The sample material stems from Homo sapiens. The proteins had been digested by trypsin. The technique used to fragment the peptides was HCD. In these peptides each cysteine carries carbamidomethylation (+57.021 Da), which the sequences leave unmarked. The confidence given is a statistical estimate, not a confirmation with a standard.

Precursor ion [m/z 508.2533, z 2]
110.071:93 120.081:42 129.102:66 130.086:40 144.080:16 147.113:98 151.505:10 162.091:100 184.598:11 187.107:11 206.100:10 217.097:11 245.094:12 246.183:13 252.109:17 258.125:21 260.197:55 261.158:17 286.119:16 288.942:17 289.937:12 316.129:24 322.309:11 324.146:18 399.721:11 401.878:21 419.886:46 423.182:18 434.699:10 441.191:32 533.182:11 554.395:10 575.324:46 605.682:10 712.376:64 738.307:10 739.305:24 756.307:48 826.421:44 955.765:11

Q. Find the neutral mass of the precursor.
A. The expression (m/z − 1.00728) × 2 evaluates to 1014.492 Da.

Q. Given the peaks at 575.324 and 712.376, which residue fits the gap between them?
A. The two peaks differ by 137.052; this matches histidine (H), residue mass 137.059.

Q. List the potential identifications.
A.
- [Acetyl]-FNHWELK (99%)

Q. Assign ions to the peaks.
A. 110.071 immonium H, 120.081 immonium F, 129.102 y1-H2O, 130.086 y1-NH3, 147.113 y1, 162.091 a1, 252.109 NH internal, 260.197 y2, 286.119 b2-H2O, 316.129 WE internal, 324.146 HW internal, 423.182 b3-H2O, 441.191 b3, 575.324 y4, 712.376 y5, 738.307 b5-H2O, 756.307 b5, 826.421 y6

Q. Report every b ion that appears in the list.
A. b3 and b5.

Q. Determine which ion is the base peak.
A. Assignment for m/z 162.091: a1, i.e. the first residue (F), charge 1+, minus CO.